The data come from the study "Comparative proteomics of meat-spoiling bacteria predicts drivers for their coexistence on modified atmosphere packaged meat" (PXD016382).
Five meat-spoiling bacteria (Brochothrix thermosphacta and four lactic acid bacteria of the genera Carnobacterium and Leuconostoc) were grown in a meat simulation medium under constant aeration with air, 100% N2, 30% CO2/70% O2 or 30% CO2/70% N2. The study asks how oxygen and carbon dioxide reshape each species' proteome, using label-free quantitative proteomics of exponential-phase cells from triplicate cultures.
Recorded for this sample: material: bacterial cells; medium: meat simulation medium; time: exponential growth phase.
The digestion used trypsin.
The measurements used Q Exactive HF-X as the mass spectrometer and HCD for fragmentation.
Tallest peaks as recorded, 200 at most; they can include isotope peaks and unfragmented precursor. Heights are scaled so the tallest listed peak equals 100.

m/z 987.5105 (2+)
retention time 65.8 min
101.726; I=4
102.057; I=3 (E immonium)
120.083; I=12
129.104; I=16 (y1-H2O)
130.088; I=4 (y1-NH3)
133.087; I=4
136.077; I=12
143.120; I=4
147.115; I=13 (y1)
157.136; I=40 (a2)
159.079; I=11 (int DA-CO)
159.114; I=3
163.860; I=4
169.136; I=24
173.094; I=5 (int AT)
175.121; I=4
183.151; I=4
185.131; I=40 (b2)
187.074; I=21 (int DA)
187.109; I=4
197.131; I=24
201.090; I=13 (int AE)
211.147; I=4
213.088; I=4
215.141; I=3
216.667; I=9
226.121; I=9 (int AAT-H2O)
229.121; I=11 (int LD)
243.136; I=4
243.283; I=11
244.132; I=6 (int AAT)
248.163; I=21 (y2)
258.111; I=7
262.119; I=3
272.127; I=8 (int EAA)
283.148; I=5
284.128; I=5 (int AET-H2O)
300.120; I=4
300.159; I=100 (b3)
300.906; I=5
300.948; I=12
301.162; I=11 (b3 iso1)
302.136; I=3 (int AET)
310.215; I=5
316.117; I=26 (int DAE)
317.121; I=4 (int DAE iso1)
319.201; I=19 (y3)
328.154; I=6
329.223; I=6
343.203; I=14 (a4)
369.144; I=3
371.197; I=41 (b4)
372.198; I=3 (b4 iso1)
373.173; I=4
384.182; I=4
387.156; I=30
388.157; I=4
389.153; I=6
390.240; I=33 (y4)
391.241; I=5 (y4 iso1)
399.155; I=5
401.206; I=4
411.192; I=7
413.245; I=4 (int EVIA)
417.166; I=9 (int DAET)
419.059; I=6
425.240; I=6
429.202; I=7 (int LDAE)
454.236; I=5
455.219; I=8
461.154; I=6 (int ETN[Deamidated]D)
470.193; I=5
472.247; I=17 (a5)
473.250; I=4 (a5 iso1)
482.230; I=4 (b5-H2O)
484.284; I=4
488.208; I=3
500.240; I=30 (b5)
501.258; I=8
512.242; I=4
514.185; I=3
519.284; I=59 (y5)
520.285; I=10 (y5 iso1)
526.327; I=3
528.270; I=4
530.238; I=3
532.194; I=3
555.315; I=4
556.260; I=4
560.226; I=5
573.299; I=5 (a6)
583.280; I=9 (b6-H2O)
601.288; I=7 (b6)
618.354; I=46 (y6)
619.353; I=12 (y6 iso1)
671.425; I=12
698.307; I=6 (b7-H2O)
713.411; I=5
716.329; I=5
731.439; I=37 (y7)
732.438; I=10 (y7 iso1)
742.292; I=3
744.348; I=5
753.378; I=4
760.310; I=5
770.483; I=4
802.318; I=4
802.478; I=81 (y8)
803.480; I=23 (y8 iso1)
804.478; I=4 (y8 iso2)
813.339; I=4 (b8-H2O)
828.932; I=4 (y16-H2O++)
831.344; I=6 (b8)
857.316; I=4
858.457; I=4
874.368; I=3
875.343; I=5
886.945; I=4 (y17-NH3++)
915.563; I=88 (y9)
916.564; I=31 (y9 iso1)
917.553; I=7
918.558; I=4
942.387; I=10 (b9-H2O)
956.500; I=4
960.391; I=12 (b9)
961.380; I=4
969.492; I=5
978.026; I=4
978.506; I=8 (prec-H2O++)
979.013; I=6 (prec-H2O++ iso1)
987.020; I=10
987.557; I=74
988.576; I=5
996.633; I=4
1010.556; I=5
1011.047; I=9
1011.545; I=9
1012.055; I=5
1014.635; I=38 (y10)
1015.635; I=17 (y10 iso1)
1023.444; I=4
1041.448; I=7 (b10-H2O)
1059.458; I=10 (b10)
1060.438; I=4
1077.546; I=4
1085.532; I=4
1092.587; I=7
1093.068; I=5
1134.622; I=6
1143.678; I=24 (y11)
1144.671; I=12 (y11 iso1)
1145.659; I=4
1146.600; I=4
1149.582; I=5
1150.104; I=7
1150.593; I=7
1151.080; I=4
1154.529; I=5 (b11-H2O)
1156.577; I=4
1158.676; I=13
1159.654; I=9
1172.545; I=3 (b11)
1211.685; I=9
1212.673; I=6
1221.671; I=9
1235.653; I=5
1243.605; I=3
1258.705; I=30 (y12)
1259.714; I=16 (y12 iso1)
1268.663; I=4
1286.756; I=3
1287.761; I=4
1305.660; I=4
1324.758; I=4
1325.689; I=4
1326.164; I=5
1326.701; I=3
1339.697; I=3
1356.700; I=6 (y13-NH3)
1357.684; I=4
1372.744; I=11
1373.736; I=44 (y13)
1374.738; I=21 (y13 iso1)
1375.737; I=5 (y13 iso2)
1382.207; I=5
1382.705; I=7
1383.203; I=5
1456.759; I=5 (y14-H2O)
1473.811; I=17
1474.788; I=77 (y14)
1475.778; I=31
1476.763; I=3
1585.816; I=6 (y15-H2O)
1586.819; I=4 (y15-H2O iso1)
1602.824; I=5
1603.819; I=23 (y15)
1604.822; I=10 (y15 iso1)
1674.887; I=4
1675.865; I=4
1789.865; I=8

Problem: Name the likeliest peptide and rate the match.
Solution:
1. ALDAETN[Deamidated]DEVIALVEAATK - high, 99%

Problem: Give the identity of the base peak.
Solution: m/z 300.159, ion b3, the first 3 residues (ALD), charge 1+.